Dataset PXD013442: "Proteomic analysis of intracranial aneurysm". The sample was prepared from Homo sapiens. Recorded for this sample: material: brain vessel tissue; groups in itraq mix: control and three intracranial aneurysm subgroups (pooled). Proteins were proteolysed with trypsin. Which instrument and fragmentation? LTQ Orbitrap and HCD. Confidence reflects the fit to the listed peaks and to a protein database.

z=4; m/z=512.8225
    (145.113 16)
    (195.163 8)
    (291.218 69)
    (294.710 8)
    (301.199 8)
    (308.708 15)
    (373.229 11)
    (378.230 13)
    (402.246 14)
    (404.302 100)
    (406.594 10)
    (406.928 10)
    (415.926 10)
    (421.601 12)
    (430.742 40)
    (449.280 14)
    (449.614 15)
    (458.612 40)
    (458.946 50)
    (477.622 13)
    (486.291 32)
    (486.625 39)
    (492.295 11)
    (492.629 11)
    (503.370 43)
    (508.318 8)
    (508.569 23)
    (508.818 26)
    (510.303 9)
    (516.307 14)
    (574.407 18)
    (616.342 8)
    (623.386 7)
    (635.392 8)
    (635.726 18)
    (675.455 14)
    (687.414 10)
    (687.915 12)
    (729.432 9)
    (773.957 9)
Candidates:
  (itraq4)-K(itraq4)AQEDK(itraq4)LQTAVLK(itraq4) (0.99)
Modified residues: an iTRAQ 4-plex tag on the N-terminus, an iTRAQ 4-plex tag on K1, an iTRAQ 4-plex tag on K6 and an iTRAQ 4-plex tag on K13
Theoretical neutral mass: 2047.2488 Da
Precursor error: +5.9 ppm
Protein match: Caldesmon (CALD1, Q05682)
Observed mass: 2047.261 Da
Order not shown by the fragments: K1-Q3
Annotated peaks:
- 291.218: y1
- 404.302: y2
- 503.370: y3
- 574.407: y4
- 675.455: y5
- 308.708: b3++
- 373.229: b4++
- 430.742: b5++
- 378.230: b6+++
- 623.386: b7++
- 415.926: b7+++
- 687.414: b8++
- 458.612: b8+++
- 492.295: b9+++
- 508.318: p-H2O++++
- 508.569: p-NH3++++
- 458.946: b8+++ 13C
- 492.629: b9+++ 13C
- 508.818: p-NH3++++ 13C
- 687.915: b8++ 13C